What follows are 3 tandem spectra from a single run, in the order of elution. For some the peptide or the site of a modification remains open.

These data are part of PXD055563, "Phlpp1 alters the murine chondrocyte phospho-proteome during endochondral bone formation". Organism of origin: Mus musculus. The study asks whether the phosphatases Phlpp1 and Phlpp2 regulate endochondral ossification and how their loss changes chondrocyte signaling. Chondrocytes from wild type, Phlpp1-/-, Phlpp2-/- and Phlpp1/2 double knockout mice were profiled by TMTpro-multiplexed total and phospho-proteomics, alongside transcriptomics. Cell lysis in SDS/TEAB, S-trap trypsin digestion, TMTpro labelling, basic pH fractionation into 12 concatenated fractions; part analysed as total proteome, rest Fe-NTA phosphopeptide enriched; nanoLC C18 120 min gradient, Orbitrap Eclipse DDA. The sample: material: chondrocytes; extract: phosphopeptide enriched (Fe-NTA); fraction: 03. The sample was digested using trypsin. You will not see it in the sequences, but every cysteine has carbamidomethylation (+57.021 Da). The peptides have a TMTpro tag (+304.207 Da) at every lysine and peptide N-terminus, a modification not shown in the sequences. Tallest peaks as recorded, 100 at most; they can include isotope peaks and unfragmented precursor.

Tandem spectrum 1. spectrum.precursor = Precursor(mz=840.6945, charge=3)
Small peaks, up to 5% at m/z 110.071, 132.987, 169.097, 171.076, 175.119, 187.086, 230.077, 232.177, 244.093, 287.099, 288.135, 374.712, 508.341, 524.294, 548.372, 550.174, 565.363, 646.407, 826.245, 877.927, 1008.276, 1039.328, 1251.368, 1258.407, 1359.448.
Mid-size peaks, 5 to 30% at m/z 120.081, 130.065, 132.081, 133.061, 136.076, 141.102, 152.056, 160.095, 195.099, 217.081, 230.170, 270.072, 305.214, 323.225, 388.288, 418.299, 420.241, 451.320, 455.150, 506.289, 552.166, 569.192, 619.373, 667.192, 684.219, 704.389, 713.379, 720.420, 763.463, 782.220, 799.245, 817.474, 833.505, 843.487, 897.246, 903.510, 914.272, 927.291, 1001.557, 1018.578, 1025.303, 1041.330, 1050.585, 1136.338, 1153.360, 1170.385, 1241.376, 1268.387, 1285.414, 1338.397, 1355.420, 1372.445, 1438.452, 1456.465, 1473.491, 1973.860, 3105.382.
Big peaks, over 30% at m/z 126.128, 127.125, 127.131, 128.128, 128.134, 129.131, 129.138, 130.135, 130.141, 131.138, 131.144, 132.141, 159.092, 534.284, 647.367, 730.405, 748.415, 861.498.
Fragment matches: y7 (684.219); y8 (799.245); y9 (914.272); y11 (1170.385); y12 (1285.414); y13 (1372.445); y14 (1473.491); b1 (420.241); b2 (534.284); b3 (647.367); b4 (748.415); b5 (861.498); b14 (1973.860); y2-NH3 (230.077); y3-NH3 (287.099); y7-NH3 (667.192); y8-NH3 (782.220); y9-NH3 (897.246); y10-NH3 (1025.303); y11-NH3 (1153.360); y12-NH3 (1268.387); y13-NH3 (1355.420); y14-NH3 (1456.465); b4-H2O (730.405); b5-H2O (843.487); a2 (506.289); a3 (619.373); a4 (720.420); a5 (833.505); int DQ (244.093); int WT (288.135); immonium W (159.092); whole tag (305.214); tag reporter (126.128); tag reporter (127.125); tag reporter (127.131); tag reporter (128.128); tag reporter (128.134); tag reporter (129.131); tag reporter (129.138); tag reporter (130.135); tag reporter (130.141); tag reporter (131.138); tag reporter (131.144); tag reporter (132.141); immonium W M+1 (160.095)
First choice: DNLTLWTSDQQDDDGGEGNN, carrying a sodium ion in place of a proton (+21.982 Da) at an undetermined site [90%]
From protein: 14-3-3 protein gamma (Ywhag, P61982); Species: Mus musculus

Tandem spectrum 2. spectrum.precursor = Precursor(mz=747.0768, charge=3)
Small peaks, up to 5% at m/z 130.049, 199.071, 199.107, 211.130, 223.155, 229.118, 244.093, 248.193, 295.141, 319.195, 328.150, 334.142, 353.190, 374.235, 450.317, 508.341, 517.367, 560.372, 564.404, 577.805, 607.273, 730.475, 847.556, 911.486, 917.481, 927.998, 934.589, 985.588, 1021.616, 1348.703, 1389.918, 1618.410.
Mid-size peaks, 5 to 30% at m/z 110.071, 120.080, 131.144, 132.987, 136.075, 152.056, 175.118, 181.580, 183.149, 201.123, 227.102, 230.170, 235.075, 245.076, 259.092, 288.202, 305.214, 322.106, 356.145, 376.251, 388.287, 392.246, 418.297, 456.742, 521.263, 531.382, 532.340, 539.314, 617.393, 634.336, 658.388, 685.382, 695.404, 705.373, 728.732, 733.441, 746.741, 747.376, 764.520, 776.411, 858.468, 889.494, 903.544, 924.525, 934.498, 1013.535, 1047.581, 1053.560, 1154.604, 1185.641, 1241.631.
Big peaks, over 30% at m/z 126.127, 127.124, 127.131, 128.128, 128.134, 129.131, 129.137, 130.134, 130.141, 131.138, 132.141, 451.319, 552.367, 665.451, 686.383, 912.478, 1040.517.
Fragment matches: y1 (451.319); y2 (552.367); y3 (665.451); y4 (764.520); b1 (392.246); b2 (539.314); b3 (686.383); b5 (912.478); b7 (1154.604); b8 (1241.631); y5-CH4SO (847.556); y6-CH4SO (934.589); y7-CH4SO (1021.616); a3 (658.388); int SSM[Oxidation] (322.106); int SM[Oxidation]V (334.142); int PEE (356.145); immonium F (120.080); whole tag (305.214); tag reporter (126.127); tag reporter (127.124); tag reporter (127.131); tag reporter (128.128); tag reporter (128.134); tag reporter (129.131); tag reporter (129.137); tag reporter (130.134); tag reporter (130.141); tag reporter (131.138); tag reporter (131.144); tag reporter (132.141)
First choice: SFFPEEISSM[Oxidation]VLTK [99%]
Calculated monoisotopic mass: 2238.2103 Da; Residues the ladder does not order: P4-E5, E6-I7, S9-M10

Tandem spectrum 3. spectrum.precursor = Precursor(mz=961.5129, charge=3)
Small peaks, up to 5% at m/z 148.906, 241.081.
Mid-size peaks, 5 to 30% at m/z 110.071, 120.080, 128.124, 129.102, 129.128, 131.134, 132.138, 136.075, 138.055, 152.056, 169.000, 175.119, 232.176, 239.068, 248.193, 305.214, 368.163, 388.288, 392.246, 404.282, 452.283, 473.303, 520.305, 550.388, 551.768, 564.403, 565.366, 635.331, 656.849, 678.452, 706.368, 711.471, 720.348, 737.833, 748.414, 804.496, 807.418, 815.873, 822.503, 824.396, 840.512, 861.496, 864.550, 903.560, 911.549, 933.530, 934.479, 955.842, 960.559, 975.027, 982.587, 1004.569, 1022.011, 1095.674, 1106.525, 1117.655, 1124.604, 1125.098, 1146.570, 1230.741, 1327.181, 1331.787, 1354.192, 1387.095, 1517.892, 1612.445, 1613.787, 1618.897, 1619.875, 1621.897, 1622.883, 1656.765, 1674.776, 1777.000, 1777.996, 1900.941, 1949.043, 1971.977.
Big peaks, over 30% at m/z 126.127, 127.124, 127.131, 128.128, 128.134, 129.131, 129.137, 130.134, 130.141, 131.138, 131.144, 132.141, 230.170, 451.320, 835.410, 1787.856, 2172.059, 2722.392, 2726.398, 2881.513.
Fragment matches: nothing assigned
First choice: no reliable match